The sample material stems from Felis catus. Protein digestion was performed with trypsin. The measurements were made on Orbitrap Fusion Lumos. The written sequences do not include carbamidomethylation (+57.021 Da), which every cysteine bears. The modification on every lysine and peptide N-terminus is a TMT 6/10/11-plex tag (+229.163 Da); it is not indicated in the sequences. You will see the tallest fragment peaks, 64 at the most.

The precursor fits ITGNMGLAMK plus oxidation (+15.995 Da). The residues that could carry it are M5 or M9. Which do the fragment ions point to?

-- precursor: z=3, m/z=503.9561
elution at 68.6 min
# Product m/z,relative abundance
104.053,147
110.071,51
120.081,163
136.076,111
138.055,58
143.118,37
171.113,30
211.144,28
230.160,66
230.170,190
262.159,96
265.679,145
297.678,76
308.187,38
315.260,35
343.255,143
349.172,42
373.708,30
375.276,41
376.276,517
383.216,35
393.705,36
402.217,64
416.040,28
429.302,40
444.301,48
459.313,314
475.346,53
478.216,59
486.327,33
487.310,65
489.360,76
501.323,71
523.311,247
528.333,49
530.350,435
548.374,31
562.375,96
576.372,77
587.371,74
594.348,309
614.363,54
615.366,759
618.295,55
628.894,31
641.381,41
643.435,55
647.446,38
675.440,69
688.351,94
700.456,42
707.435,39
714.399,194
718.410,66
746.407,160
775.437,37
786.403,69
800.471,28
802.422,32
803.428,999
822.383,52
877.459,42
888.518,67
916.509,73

y(2) at 523.311, y(3) at 594.348 and b(6) at 803.428: consistent with M9, not with M5. The modification is on M9: ITGNMGLAM(+15.99)K.

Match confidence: very strong
What each peak is: 104.053 -> immonium M; 143.118 -> GL-CO internal; 171.113 -> GL internal; 230.160 -> y(2)-CH4SO²⁺; 230.170 -> whole tag; 262.159 -> y(2)²⁺; 265.679 -> y(3)-CH4SO²⁺; 297.678 -> y(3)²⁺; 315.260 -> a(1); 343.255 -> b(1); 376.276 -> y(1); 444.301 -> b(2); 459.313 -> y(2)-CH4SO; 501.323 -> b(3); 523.311 -> y(2); 530.350 -> y(3)-CH4SO; 587.371 -> a(4); 594.348 -> y(3); 615.366 -> b(4); 643.435 -> y(4)-CH4SO; 700.456 -> y(5)-CH4SO; 707.435 -> y(4); 718.410 -> a(5); 746.407 -> b(5); 775.437 -> a(6); 786.403 -> b(6)-NH3; 803.428 -> b(6); 888.518 -> a(7); 916.509 -> b(7)